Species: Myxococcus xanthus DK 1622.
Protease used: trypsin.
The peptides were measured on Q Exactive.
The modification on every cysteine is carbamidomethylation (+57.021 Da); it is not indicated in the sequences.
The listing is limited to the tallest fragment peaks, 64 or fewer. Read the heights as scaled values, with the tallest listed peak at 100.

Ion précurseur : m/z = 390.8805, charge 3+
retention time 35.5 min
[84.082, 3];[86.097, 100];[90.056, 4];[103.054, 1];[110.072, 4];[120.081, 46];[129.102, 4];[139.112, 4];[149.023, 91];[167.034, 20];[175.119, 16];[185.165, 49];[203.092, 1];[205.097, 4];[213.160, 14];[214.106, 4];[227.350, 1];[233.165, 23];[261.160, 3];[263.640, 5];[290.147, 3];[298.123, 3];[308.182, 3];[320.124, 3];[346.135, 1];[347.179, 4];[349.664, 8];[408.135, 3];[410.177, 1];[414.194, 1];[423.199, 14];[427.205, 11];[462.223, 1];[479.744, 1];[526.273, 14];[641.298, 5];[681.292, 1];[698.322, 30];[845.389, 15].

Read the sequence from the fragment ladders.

The precursor appears at m/z 390.8805 with charge 3+; its neutral mass is 1169.620 Da.

The y series is read from the C-terminus and starts from water plus a proton (19.018):
y1 175.119: +156.101 = R
y2 290.147: +115.028 = D
y3 427.205: +137.058 = H
y4 526.273: +99.068 = V
y5 641.298: +115.025 = D
y6 698.322: +57.024 = G
y7 845.389: +147.067 = F
The gap from the last y ion to the whole peptide (MH+) is 325.24, which corresponds to a gap (residues unknown)

That gives [325.24 Da]FGDVHDR; these steps do not settle the rest.

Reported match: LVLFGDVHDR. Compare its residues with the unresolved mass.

- LVL: calculated 325.237, observed 325.24
Peptide mass: 1169.619 Da (calculated).

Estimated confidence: 0.99
Interpreted peaks:
- y1 +R, 175.12
- y2 +D, 290.15
- y3 +H, 427.21
- y3(2+), 214.11
- y4 +V, 526.27
- y4(2+), 263.64
- y5 +D, 641.30
- y6 +G, 698.32
- y6(2+), 349.66
- y7 +F, 845.39
- y7(2+), 423.20
- y8(2+) +L, 479.74
- b2 +LV, 213.16
- y3-17, 410.18
- y6-17, 681.29
- y7-18(2+), 414.19
- a2, 185.17
- int(FG), 205.10
- int(LF-28), 233.17
- int(LF), 261.16
- int(FGD), 320.12
- immonium L/I, 86.10
- immonium H, 110.07
- immonium F, 120.08